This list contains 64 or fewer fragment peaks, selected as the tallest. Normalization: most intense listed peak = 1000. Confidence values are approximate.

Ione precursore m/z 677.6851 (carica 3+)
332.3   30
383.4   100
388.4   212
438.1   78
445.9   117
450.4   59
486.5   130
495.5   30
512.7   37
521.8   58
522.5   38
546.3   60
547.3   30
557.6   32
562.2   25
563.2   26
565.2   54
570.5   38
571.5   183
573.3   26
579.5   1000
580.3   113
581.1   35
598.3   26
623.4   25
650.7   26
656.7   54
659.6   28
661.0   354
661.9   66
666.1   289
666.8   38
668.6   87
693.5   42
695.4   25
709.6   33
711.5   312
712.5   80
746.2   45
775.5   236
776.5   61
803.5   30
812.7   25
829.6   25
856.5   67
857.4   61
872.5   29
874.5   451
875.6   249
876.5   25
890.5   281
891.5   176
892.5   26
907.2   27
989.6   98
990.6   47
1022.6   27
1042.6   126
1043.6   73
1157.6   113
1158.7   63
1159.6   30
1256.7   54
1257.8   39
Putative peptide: QVAELGIYPAVDPLDSTSR
Conf.: 99%
Molecular formula: C89H143N23O31 | Explained intensity: 74% | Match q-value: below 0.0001 | Order taken from the database: Q1-I7, P9-A10, P13-D15, S16-R19
Ion assignments: 388.4: y7 2+; 445.9: y8 2+; 450.4: y4; 486.5: b9 2+ or y9-H2O 2+; 495.5: y9 2+; 571.5: b11 2+; 579.5: y11 2+; 661.0: y12 2+; 668.6: b13-H2O 2+; 693.5: b7-H2O; 711.5: b7; 712.5: b7 iso1; 775.5: y7; 776.5: y7 iso1; 856.5: b8-H2O; 872.5: y8-H2O; 874.5: b8; 875.6: b8 iso1; 890.5: y8; 891.5: y8 iso1; 989.6: y9; 990.6: y9 iso1; 1042.6: b10; 1043.6: b10 iso1; 1157.6: y11; 1158.7: y11 iso1; 1256.7: b12; 1257.8: b12 iso1

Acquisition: Protease: trypsin. Low-resolution MS/MS; allow 0.5 m/z on fragment masses.